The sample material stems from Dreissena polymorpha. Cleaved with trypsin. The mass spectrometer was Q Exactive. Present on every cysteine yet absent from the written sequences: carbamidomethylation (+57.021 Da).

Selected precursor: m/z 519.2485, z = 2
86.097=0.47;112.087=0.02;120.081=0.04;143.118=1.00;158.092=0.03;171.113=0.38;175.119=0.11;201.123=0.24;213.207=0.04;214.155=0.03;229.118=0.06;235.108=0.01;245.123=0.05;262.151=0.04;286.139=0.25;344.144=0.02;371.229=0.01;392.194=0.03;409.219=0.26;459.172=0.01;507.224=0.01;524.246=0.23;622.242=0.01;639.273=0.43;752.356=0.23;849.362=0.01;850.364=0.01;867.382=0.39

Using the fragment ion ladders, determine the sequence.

The precursor is at m/z 519.2485, its charge is 2+, and its neutral mass is 1036.482 Da.

For the y series, read from the C-terminus and start from water plus a proton (19.018):
y1 175.119: +156.101 = R
y2 262.151: +87.032 = S
y3 409.219: +147.068 = F
y4 524.246: +115.027 = D
y5 639.273: +115.027 = D
y6 752.356: +113.083 = L/I
y7 867.382: +115.026 = D
Delta mass, final y ion to intact peptide (MH+): 170.11 = a gap (could be A + V, or G + L/I, in either order)

With a proton (1.007) as the starting point, the b ladder from the N-terminus reads:
b2 171.113: +170.106 = a gap (could be A + V, or G + L/I, in either order)
b3 286.139: +115.026 = D

The steps fix <170.106>DLDDFSR, where a mass stands for residues that they leave open. L stands for leucine or isoleucine, which have the same mass.

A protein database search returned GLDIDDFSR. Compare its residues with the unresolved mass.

The gap of 170.106 is GL, calculated 170.106.
Calculated mass 1036.483 Da; observed 1036.482 Da.

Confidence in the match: 99%
Assignments: imm(L/I) at 86.097, imm(R-NH3) at 112.087, imm(F) at 120.081, a2 at 143.118, y1-NH3 at 158.092, b2 at 171.113, y1 at 175.119, int LD-CO at 201.123, int LD at 229.118, int FS at 235.108, y2-NH3 at 245.123, y2 at 262.151, b3 at 286.139, int DID at 344.144, y3-NH3 at 392.194, y3 at 409.219, int DIDD at 459.172, y4-NH3 at 507.224, y4 at 524.246, y5-NH3 at 622.242, y5 at 639.273, y6 at 752.356, y7-NH3 at 850.364, y7 at 867.382